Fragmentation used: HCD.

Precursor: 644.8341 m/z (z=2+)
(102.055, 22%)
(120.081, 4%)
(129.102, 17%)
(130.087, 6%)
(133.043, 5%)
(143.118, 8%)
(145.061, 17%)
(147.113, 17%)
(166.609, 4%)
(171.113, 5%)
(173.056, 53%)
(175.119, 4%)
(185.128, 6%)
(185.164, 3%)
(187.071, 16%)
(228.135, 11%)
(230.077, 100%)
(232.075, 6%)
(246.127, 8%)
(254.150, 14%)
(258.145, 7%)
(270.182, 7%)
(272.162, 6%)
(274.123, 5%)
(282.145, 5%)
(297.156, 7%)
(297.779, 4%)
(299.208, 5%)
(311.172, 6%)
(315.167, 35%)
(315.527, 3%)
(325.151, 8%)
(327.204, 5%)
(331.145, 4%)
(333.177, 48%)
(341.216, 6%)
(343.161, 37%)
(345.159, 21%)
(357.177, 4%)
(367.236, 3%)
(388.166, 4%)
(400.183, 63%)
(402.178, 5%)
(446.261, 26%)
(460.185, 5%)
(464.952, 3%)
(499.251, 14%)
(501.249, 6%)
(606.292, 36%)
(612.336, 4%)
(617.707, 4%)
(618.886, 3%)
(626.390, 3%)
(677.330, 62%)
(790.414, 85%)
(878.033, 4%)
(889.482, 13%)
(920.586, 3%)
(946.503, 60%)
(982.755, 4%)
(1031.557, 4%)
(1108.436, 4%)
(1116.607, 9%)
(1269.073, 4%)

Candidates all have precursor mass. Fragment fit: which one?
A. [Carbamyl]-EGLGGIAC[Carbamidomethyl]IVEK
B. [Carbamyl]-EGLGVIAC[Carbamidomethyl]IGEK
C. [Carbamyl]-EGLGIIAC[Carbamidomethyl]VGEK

B. Series b and y, matched ions: 8 for A, 15 for B and 9 for C.

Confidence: 99%
Assignments:
230.08 b2
790.41 y7
400.18 b4
677.33 y6
946.50 y9
173.06 b1
333.18 y3
343.16 b3
606.29 y5
315.17 a3
446.26 y4
102.06 immonium E
345.16 int(IAC[Carbamidomethyl])
129.10 y1-H2O
145.06 a1
147.11 y1
187.07 int(GE)
499.25 b5
889.48 y8
228.14 int(GLG)
1116.61 y11
325.15 b3-H2O
143.12 int(GL-CO)
246.13 int(C[Carbamidomethyl]I-CO)
270.18 int(LGV)
258.15 y2-H2O
232.08 int(AC[Carbamidomethyl])
185.13 int(IA)
341.22 int(GVIA)
130.09 y1-NH3
171.11 int(GL)
327.20 int(GLGV)
460.19 int(C[Carbamidomethyl]IGE)
402.18 int(AC[Carbamidomethyl]IG)
274.12 int(C[Carbamidomethyl]I)
133.04 immonium C(cam)
331.15 int(C[Carbamidomethyl]IG)
612.34 b6